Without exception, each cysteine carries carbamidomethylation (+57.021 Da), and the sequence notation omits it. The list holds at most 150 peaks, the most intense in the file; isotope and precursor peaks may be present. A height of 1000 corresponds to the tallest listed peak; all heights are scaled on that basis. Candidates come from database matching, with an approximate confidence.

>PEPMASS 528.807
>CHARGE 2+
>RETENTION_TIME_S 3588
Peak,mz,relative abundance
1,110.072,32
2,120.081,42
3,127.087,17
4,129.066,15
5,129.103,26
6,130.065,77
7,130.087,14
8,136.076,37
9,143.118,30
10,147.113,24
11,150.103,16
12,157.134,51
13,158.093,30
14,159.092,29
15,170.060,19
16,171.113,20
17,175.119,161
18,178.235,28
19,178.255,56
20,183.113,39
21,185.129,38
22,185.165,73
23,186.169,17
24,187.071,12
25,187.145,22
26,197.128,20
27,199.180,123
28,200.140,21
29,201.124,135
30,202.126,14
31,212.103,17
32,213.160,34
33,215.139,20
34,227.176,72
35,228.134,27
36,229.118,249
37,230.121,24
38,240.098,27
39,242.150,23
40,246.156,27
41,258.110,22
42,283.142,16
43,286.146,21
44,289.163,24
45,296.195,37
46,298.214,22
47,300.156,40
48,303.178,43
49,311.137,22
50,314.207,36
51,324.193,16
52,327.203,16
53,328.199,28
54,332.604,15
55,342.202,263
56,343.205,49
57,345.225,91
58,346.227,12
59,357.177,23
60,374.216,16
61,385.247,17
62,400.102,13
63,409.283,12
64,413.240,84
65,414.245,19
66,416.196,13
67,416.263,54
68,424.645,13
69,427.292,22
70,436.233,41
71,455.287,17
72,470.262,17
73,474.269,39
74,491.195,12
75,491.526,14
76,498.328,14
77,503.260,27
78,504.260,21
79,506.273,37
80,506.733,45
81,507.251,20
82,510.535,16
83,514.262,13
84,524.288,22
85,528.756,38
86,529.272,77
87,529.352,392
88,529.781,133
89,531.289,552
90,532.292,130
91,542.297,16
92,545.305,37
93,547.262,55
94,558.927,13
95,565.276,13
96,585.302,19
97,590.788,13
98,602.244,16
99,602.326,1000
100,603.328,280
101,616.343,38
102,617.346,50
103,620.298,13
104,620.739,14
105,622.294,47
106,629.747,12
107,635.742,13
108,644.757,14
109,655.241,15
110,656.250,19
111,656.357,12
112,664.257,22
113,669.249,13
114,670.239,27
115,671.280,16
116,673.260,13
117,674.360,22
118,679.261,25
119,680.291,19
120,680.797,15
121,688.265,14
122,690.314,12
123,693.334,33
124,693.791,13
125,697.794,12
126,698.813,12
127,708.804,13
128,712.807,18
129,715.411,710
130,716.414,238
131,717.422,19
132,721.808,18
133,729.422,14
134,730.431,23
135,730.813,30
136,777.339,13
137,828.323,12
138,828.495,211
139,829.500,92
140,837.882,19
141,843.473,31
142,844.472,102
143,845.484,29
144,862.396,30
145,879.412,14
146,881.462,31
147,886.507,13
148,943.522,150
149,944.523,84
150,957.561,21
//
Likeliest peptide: LDILAGEVAR (99%)
Calculated monoisotopic mass: 1055.5975 Da; Bonds covered: 9 of 9; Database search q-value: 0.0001; Measured neutral mass: 1055.599 Da
Peaks accounted for: 602.326 y6+, 715.411 y7+, 531.289 y5+, 603.328 y6+ iso1, 342.202 b3+, 229.118 b2+, 716.414 y7+ iso1, 828.495 y8+, 175.119 y1+, 943.522 y9+, 201.124 a2+, 532.292 y5+ iso1, 199.180 IL-CO internal, 829.500 y8+ iso1, 345.225 y3+, 413.240 DILA internal, 944.523 y9+ iso1, 227.176 IL internal, 157.134 LA-CO internal, 343.205 b3+ iso1, 300.156 EVA internal, 474.269 y4+, 185.129 LA internal, 314.207 a3+, 158.093 y1-NH3+, 143.118 VA-CO internal, 328.199 y3-NH3+, 240.098 AGE-H2O internal, 246.156 y2+, 230.121 b2+ iso1, 242.150 LAG internal, 357.177 AGEV internal, 258.110 AGE internal, 427.292 a4+, 298.214 ILA internal, 171.113 VA internal, 717.422 y7+ iso2, 414.245 DILA internal iso1, 585.302 y6-NH3+, 455.287 b4+, 324.193 b3-H2O+, 129.066 AG internal, 202.126 a2+ iso1, 514.262 y5-NH3+, 187.071 GE internal, 346.227 y3+ iso1
Another precursor seems to contribute: VLNLLEAGAR, charge 2, m/z 528.31; its peaks: 213.160 b2+, 303.178 y3+, 327.203 b3+, 374.216 y4+, 503.260 y5+, 616.343 y6+, 729.422 y7+, 843.473 y8+

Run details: Sample source (organism): Moorella thermoacetica ATCC 39073. Sample conditions: strain: ATCC 39073. The digest was prepared with trypsin. These are HCD spectra acquired on Orbitrap Fusion Lumos.